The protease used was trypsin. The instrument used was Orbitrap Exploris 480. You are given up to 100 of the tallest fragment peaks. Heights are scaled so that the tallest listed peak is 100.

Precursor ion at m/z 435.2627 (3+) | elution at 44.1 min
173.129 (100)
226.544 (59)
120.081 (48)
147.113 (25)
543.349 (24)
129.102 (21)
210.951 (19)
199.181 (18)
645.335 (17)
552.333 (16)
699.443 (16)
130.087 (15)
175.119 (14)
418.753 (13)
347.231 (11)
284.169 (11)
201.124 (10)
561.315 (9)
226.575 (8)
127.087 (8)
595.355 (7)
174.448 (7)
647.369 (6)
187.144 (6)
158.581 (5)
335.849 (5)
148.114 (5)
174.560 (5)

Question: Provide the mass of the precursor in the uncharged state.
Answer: 1302.766 Da, obtained as 3 × (m/z − 1.00728).

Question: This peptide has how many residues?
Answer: Its length is 13 residues.

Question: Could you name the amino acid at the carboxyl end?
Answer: The residue is lysine (K).

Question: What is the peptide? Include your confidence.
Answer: TVGPLHGVPVSIK
Match probability: 99%

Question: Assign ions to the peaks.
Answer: y1-H2O 129.102; y1-NH3 130.087; y1 147.113; y1+i 148.114; a2 173.129; b2 201.124; y3 347.231; y8(2+) 418.753; y5 543.349; y11(2+) 552.333; y7 699.443

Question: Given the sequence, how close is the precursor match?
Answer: Referenced to the computed m/z of 435.2626, the error is +0.2 ppm.

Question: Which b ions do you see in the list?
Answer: b2.

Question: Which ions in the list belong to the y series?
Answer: y1, y3, y5, y7, y8 and y11.

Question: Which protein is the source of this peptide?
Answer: amidase (FOMPIDRAFT_130741, S8EQX9, Fomitopsis schrenkii), residues 119 to 131.